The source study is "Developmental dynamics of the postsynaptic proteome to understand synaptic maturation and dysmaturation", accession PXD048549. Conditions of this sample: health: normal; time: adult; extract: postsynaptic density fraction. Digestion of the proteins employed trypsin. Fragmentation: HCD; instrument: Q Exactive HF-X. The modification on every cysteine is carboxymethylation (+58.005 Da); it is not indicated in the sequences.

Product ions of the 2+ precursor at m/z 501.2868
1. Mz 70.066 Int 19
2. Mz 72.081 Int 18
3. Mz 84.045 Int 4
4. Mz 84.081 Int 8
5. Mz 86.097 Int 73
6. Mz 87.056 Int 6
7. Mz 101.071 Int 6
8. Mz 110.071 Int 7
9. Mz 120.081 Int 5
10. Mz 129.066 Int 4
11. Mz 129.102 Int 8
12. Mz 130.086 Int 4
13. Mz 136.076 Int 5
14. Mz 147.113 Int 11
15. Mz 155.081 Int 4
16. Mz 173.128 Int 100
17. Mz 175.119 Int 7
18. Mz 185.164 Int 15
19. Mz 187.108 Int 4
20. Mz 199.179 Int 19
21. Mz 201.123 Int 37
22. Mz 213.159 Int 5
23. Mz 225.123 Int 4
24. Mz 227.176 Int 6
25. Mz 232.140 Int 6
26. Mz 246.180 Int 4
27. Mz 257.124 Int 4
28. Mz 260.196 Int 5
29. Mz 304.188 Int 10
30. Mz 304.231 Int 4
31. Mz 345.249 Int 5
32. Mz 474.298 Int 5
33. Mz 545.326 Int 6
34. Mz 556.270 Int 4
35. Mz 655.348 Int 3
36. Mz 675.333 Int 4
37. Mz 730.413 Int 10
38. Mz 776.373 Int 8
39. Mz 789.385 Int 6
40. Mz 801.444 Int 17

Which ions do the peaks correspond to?
y1 147.113
y2 246.180
y3 345.249
y5 545.326
y7 730.413
y8 801.444
b2 201.123
y1-H2O 129.102
y1-NH3 130.086
a2 173.128
int. AG 129.066
int. AGQ 257.124
imm V 72.081
imm E-H2O 84.045
imm K-NH3 84.081
imm L/I 86.097
imm Q 101.071

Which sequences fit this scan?
- SLAGQAEVVK, 0.99

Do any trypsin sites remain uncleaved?
Missed cleavages: none.

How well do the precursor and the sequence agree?
Against the calculated m/z of 501.2849, the error is +3.7 ppm.

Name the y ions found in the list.
y1, y2, y3, y5, y7 and y8.